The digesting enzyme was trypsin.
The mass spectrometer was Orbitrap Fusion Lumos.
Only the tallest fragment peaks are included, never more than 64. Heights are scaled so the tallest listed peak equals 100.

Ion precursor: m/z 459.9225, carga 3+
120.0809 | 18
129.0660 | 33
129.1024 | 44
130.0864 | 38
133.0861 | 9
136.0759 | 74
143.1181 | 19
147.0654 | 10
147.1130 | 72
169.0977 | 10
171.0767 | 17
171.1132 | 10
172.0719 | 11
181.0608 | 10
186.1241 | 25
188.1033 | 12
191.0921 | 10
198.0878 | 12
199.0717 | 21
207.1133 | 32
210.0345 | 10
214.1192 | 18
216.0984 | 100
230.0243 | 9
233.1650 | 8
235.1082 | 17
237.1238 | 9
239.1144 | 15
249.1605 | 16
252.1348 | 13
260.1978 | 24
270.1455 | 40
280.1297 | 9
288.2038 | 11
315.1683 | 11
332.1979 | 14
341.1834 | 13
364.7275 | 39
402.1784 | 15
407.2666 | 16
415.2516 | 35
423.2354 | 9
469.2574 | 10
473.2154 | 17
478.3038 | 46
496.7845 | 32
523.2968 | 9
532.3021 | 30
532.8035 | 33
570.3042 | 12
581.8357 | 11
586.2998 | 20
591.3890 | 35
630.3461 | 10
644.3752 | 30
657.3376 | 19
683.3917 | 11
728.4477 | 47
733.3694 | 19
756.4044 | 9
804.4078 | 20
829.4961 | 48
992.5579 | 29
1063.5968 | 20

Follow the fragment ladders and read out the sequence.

The 3+ precursor ion, m/z 459.9225, has neutral mass 1376.746 Da.

y ions: C-terminus first, starting mass water plus a proton (19.018):
y1 147.1130: +128.0952 = K
y2 260.1978: +113.0848 = L/I
y3 407.2666: +147.0688 = F
y4 478.3038: +71.0372 = A
y5 591.3890: +113.0852 = L/I
y6 728.4477: +137.0587 = H
y7 829.4961: +101.0484 = T
y8 992.5579: +163.0618 = Y
y9 1063.5968: +71.0389 = A
Last y ion to MH+: 314.16 = possibly K + W, or Q + W

The b-ion series, read from the N-terminus, with a start of 1.007 (one proton):
b2 216.0984: +215.0911 = possibly N + T, or Q + S
b3 315.1683: +99.0699 = V

Partial sequence: <215.0911>VAYTHLAFLK. L = Leu or Ile.

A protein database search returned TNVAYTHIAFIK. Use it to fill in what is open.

215.0911: TN, 215.091 by calculation
Peptide mass: 1376.745 Da (calculated).

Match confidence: 0.99
Fragment annotation:
120.0809	imm. F
129.1024	y1-H2O
130.0864	y1-NH3
136.0759	imm. Y
143.1181	internal VA-CO
147.1130	y1
171.1132	internal VA
186.1241	internal NV-CO
188.1033	a2
198.0878	b2-H2O
199.0717	b2-NH3
207.1133	internal AY-CO
214.1192	internal NV
216.0984	b2
235.1082	internal AY
239.1144	internal TH
260.1978	y2
315.1683	b3
332.1979	internal IAF
364.7275	y6²⁺
402.1784	internal YTH
407.2666	y3
415.2516	y7²⁺
423.2354	internal THIA
469.2574	internal HIAF
473.2154	internal AYTH
478.3038	y4
496.7845	y8²⁺
523.2968	y9-H2O²⁺
532.3021	y9²⁺
532.8035	y9²⁺ isotope
581.8357	y10²⁺
591.3890	y5
630.3461	y11-NH3²⁺
728.4477	y6
829.4961	y7
992.5579	y8
1063.5968	y9